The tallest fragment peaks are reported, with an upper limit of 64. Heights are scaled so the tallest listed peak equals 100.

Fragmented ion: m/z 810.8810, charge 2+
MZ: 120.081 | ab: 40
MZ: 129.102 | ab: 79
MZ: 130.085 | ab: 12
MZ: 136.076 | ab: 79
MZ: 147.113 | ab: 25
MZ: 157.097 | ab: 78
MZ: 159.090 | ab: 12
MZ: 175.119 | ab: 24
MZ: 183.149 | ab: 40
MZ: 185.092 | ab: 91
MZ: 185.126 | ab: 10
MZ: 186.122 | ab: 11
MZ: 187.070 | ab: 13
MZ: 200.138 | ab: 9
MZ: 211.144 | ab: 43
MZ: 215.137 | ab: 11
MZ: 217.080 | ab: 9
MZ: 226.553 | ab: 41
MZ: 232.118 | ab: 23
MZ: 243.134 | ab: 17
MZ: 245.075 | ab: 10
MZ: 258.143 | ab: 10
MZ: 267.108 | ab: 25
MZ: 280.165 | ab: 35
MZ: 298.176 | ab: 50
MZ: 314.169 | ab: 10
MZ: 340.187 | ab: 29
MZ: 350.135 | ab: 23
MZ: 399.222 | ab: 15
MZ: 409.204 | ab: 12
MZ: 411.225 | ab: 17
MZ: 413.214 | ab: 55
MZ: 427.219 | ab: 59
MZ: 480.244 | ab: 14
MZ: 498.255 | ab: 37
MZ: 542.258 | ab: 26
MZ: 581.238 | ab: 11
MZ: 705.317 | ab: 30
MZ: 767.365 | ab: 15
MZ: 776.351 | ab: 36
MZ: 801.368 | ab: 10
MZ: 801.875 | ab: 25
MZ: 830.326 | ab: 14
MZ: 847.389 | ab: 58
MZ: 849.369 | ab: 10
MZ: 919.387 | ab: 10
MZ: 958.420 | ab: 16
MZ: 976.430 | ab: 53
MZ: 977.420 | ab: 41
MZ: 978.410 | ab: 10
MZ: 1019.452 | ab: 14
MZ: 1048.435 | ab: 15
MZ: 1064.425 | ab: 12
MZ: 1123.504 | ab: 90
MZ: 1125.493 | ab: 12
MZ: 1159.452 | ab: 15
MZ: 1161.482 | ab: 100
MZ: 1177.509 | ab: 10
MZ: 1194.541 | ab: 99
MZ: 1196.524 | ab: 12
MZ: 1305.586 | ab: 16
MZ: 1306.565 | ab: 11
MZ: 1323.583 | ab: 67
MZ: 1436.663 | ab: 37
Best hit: SPLEAFEAAYEHEK (0.99)
Theoretical neutral mass: 1619.7468 Da | Error: +0.4 ppm | Explained intensity: 76% | Bonds covered: 12 of 13 | Protein match: Ferritin (Ferpe_0764, H9UBI8) | Position in protein: 81-94 | Residues the ladder does not order: H12-E13
Annotation: {"Imm-F": 120.081, "y1-H2O": 129.102, "y1-NH3": 130.085, "Imm-Y": 136.076, "y1": 147.113, "a2": 157.097, "internal PL-CO": 183.149, "b2": 185.092, "internal PL": 211.144, "internal LE-CO": 215.137, "internal LE": 243.134, "y2-H2O": 258.143, "internal EH": 267.108, "b3-H2O": 280.165, "b3": 298.176, "internal LEA": 314.169, "internal PLE": 340.187, "a4": 399.222, "b4-H2O": 409.204, "internal PLEA": 411.225, "y3": 413.214, "b4": 427.219, "b5-H2O": 480.244, "b5": 498.255, "y4": 542.258, "y5": 705.317, "y13++": 767.365, "y6": 776.351, "precursor-H2O++": 801.875, "y7": 847.389, "y8-H2O": 958.420, "y8": 976.430, "y9": 1123.504, "y10-NH3": 1177.509, "y10": 1194.541, "y11-H2O": 1305.586, "y11-NH3": 1306.565, "y11": 1323.583, "y12": 1436.663}

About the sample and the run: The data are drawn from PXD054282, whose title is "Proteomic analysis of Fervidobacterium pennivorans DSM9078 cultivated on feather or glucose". The sample was taken from Fervidobacterium pennivorans DSM 9078. Conditions of this sample: strain: DSM 9078; genome: CP003260. The digesting enzyme was trypsin. Mass spectrometer used: Orbitrap Exploris 480.